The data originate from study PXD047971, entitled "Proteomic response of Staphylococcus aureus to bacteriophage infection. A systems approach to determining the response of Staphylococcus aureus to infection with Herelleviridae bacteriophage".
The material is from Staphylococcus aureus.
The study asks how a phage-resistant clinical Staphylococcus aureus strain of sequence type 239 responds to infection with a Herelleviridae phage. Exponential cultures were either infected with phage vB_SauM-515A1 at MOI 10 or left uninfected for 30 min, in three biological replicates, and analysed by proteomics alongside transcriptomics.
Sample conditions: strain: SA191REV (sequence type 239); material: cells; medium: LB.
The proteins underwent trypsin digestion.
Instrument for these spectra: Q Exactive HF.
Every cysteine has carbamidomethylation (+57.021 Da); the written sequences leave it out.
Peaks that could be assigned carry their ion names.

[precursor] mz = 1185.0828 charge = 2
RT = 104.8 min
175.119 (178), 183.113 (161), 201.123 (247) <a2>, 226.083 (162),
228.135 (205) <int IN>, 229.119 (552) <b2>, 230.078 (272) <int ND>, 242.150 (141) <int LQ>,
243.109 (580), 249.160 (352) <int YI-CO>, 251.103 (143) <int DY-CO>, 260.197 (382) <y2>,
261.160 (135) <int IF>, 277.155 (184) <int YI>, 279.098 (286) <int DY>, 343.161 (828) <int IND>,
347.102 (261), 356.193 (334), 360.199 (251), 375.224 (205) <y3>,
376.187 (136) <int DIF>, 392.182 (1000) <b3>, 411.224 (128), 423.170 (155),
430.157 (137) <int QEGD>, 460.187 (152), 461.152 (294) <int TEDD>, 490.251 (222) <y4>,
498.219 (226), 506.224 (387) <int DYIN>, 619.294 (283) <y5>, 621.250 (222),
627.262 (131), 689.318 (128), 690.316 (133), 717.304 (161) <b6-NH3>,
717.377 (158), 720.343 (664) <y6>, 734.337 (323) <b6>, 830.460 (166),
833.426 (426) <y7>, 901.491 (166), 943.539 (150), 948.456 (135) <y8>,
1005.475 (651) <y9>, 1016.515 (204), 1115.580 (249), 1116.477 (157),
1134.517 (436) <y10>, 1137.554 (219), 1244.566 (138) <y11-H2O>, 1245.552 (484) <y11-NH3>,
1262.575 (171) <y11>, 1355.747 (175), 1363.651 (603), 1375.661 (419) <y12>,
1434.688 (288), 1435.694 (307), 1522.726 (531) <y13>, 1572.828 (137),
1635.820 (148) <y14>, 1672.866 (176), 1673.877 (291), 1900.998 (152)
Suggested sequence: IDYINDIFLQEGDITEDDIK, probability 0.90
Modified residues: none
Calculated monoisotopic mass: 2368.1322 Da
Explained intensity: 62%
Cleavages seen: 15 of 19
Protein match: Protein translocase subunit SecA 1 (secA1, Q99VM2)
Location: 662-681
Taxon: Staphylococcus aureus
Precursor neutral mass: 2368.151 Da
Order not shown by the fragments: I1-D2, I4-D6, I19-K20